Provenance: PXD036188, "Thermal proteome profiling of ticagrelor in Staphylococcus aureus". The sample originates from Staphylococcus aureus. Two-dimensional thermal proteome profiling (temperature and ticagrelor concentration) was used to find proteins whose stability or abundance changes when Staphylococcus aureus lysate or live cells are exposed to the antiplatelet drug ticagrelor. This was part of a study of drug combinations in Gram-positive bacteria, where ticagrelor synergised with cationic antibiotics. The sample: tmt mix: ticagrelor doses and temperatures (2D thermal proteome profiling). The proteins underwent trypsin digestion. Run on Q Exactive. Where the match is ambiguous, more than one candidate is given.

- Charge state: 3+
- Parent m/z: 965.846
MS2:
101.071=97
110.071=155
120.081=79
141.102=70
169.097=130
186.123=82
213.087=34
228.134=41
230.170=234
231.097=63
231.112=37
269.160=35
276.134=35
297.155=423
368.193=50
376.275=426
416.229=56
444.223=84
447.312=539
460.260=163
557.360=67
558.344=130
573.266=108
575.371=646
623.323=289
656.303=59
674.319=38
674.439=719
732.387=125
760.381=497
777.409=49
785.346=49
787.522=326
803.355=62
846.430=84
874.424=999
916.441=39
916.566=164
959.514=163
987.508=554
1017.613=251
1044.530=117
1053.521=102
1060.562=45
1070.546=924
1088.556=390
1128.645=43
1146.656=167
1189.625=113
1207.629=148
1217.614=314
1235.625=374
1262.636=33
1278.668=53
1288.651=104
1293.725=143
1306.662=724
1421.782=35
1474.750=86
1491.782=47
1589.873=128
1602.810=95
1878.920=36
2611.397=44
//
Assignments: immonium Q at 101.071, immonium H at 110.071, immonium F at 120.081, internal AP-CO at 141.102, internal AP at 169.097, internal ET-H2O at 213.087, internal NL at 228.134, whole tag at 230.170, internal ET at 231.097, internal QF at 276.134, internal PAQ at 297.155, internal APAQ at 368.193, y1 at 376.275, internal PAQF at 444.223, y2 at 447.312, b2 at 460.260, y3-H2O at 557.360, y3-NH3 at 558.344, internal PAQFE at 573.266, y3 at 575.371, b3 at 623.323, internal PAQFET at 674.319, y4 at 674.439, a4 at 732.387, b4 at 760.381, y5 at 787.522, a5 at 846.430, b5 at 874.424, y6 at 916.566, a6 at 959.514, b6 at 987.508, y7 at 1017.613, a7 at 1060.562, b7-H2O at 1070.546, b7 at 1088.556, y8-H2O at 1128.645, y8 at 1146.656, a8 at 1207.629, b8-H2O at 1217.614, b8 at 1235.625, a9 at 1278.668, b9-H2O at 1288.651, y9 at 1293.725, b9 at 1306.662, y10 at 1421.782, b11 at 1474.750, y12 at 1589.873, b12 at 1602.810, b14 at 1878.920
Interpretation: [TMT6plex]-TEYHNLTFAPAQFETEIVQAK[TMT6plex]
P(correct): 99%
Modified residues: a TMT 6/10/11-plex tag on the N-terminus and a TMT 6/10/11-plex tag on K21 | Elemental formula: C127[13C]8H205N29[15N]2O39 | Calculated mass: 2894.5220 Da | Measured neutral mass: 2894.516 Da